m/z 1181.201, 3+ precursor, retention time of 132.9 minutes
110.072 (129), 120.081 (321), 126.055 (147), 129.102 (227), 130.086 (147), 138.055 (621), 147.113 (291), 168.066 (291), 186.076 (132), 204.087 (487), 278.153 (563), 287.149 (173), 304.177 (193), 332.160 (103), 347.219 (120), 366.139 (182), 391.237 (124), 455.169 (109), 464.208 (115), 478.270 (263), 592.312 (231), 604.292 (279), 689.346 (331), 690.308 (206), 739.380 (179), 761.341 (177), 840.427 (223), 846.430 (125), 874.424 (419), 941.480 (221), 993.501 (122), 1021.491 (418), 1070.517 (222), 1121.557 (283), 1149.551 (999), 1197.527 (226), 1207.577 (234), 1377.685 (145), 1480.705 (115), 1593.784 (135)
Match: FRC[+57.0215]PEALFQPSFLGM[+15.9949]ESC[+47.9847]GIHETTFNSIMK [0.85]
Mods: carbamidomethylation on C3, oxidation on M15 and trioxidation on C18; Chemical formula: C154H233N39O49S4; Monoisotopic mass: 3540.5822 Da; Explained intensity: 77%; Bond coverage: 20 of 29; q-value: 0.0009; Residues whose order the peaks leave open: F1-R2, P4-E5, P10-F12, G14-C18, G19-I20
Annotation:
110.072 129 immonium H
120.081 321 immonium F
126.055 147 unassigned
129.102 227 y1-H2O
130.086 147 y1-NH3
138.055 621 unassigned
147.113 291 y1
168.066 291 unassigned
186.076 132 unassigned
204.087 487 unassigned
278.153 563 y2
287.149 173 b2-NH3
304.177 193 b2
332.160 103 int PSF
347.219 120 unassigned
366.139 182 unassigned
391.237 124 y3
455.169 109 unassigned
464.208 115 b3
478.270 263 y4
592.312 231 y5
604.292 279 y10++
689.346 331 y12++
690.308 206 b5
739.380 179 y6
761.341 177 b6
840.427 223 y7
846.430 125 a7
874.424 419 b7
941.480 221 y8
993.501 122 a8
1021.491 418 b8
1070.517 222 y9
1121.557 283 a9
1149.551 999 b9
1197.527 226 unassigned
1207.577 234 y10
1377.685 145 y12
1480.705 115 b12
1593.784 135 b13

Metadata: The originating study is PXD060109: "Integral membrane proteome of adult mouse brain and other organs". Material from Mus musculus was analysed. Experimental condition: genotype: wild type; material: kidney; extract: integral membrane fraction (carbonate-extracted); time: adult. Protease for the digest: trypsin.